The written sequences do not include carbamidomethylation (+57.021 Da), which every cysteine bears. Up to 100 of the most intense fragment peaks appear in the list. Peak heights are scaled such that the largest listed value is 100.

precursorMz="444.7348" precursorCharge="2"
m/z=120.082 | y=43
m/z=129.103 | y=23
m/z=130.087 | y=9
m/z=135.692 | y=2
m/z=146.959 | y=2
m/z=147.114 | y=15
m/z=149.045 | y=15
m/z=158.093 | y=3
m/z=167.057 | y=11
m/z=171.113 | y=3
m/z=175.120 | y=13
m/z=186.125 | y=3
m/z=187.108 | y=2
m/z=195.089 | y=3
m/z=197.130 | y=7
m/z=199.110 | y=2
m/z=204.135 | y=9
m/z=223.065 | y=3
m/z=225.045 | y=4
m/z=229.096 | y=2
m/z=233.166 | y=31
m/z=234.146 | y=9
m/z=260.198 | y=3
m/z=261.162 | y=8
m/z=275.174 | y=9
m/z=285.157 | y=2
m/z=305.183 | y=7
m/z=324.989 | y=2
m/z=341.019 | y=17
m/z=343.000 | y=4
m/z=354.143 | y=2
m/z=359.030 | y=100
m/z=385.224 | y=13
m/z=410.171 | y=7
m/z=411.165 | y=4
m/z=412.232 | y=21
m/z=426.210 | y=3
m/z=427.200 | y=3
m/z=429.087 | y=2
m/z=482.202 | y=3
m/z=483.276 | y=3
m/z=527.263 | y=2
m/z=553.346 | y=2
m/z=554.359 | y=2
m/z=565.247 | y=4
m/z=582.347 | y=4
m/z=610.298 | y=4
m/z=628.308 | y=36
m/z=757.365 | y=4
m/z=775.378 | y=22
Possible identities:
#1 LFTDHGAK | 98%
Mods: none
Error: +5.5 ppm
Share of listed intensity explained: 47%
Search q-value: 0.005
Stretches of unproven order: G6-A7
Ion assignments: 147.114: y1 | 275.174: y3 | 412.232: y4 | 527.263: y5 | 628.308: y6 | 775.378: y7 | 261.162: b2 | 129.103: y1-H2O | 130.087: y1-NH3 | 610.298: y6-H2O | 757.365: y7-H2O | 233.166: a2 | 195.089: int HG | 354.143: int TDH | 411.165: int TDHG | 120.082: imm F

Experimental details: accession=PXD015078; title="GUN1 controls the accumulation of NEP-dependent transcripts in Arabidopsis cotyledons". Sample origin: Arabidopsis thaliana. The sample: strain: Col-0; genotype: wild type; material: seedlings (cotyledons); treatment: lincomycin; time: 6 days after sowing; extract: soluble protein fraction. Proteolysis was carried out with trypsin. Data were collected on Q Exactive.